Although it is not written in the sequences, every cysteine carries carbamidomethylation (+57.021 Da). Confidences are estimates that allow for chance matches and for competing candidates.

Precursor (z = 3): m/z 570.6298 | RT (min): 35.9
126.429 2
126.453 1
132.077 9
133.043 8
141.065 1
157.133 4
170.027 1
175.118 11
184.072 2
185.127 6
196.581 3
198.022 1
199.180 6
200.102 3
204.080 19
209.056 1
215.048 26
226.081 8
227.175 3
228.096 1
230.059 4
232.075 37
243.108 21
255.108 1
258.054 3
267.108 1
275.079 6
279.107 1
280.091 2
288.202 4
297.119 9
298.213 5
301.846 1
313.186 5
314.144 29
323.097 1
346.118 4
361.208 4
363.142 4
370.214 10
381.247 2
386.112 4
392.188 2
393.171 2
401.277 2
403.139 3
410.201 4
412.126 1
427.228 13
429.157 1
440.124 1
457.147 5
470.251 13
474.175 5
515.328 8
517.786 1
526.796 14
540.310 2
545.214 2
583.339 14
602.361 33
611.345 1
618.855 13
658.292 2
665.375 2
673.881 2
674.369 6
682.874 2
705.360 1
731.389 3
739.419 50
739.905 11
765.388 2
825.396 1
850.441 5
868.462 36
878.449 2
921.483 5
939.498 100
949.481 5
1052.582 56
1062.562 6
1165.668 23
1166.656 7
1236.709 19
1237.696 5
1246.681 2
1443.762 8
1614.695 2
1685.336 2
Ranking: {"ACNQALIAEHSNILR": "99%"}
PTMs: only the fixed ones
Elemental formula: C71H120N24O23S
Calculated monoisotopic mass: 1708.8679 Da
Intensity explained: 80%
Backbone bonds with an ion: 12 of 14
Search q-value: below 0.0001
Protein: Cullin-1 (SMACR_07196, A0A8S8ZRM1)
Position in protein: 291-305
Protein's organism: Sordaria macrospora
Observed mass: 1708.868 Da
Fragment ions: immonium C(cam) at 133.043 | internal-AL-CO at 157.133 | y1 at 175.118 | internal-AL at 185.127 | internal-LI-CO at 199.180 | internal-QA at 200.102 | a2 at 204.080 | internal-LI at 227.175 | b2 at 232.075 | internal-NQ at 243.108 | internal-EH at 267.108 | internal-CN at 275.079 | y2 at 288.202 | internal-ALI at 298.213 | internal-QAL at 313.186 | internal-NQA at 314.144 | b3 at 346.118 | y6-H2O^2+ at 361.208 | y6^2+ at 370.214 | internal-CNQ at 403.139 | internal-NQAL at 427.228 | b4-NH3 at 457.147 | y8^2+ at 470.251 | b4 at 474.175 | y4 at 515.328 | y9-H2O^2+ at 517.786 | y9^2+ at 526.796 | b5 at 545.214 | y10^2+ at 583.339 | y5 at 602.361 | y11^2+ at 618.855 | b6 at 658.292 | y12-H2O^2+ at 673.881 | y12-NH3^2+ at 674.369 | y13-NH3^2+ at 731.389 | y6 at 739.419 | y13^2+ at 739.905 | b8-NH3 at 825.396 | y7 at 868.462 | y8-H2O at 921.483 | y8 at 939.498 | y9 at 1052.582 | y10 at 1165.668 | y11 at 1236.709

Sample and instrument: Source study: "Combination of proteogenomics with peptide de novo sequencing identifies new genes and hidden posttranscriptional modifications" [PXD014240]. Organism of origin: Sordaria macrospora. Sample details: strain: R19027 (wild type); genotype: wild type; genome: PRJNA391581; material: mycelium; time: 7 days; medium: BMM liquid medium; method: trypsin digestion, pH 8. Digest: trypsin.